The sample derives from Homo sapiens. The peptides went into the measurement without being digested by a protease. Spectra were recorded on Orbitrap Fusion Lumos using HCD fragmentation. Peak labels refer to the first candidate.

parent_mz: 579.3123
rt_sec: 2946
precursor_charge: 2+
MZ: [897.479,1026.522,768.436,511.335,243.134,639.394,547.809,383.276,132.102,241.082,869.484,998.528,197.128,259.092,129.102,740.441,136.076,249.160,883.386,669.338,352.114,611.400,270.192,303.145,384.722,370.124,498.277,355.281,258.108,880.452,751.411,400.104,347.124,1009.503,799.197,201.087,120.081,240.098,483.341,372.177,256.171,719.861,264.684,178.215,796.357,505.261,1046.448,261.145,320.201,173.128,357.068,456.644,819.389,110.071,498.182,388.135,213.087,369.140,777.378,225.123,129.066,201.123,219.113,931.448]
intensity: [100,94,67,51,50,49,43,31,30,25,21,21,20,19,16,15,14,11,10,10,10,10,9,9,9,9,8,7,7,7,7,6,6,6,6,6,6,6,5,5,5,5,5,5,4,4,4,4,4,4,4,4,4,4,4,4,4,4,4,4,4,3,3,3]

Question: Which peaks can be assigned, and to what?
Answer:
132.102: y1 +I
261.145: y2 +E
270.192: b2 +RL
383.276: b3 +L
511.335: b4 +Q
256.171: b4(2+)
639.394: b5 +Q
320.201: b5(2+)
768.436: b6 +E
384.722: b6(2+)
897.479: b7 +E
1026.522: b8 +E
243.134: y2-H2O
372.177: y3-H2O
751.411: b6-NH3
880.452: b7-NH3
1009.503: b8-NH3
355.281: a3
483.341: a4
611.400: a5
740.441: a6
869.484: a7
998.528: a8
240.098: QE-H2O internal
241.082: EE-H2O internal
258.108: QE internal
259.092: EE internal
370.124: EEE-H2O internal
388.135: EEE internal

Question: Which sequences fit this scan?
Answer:
- RLLQQEEEI (secure)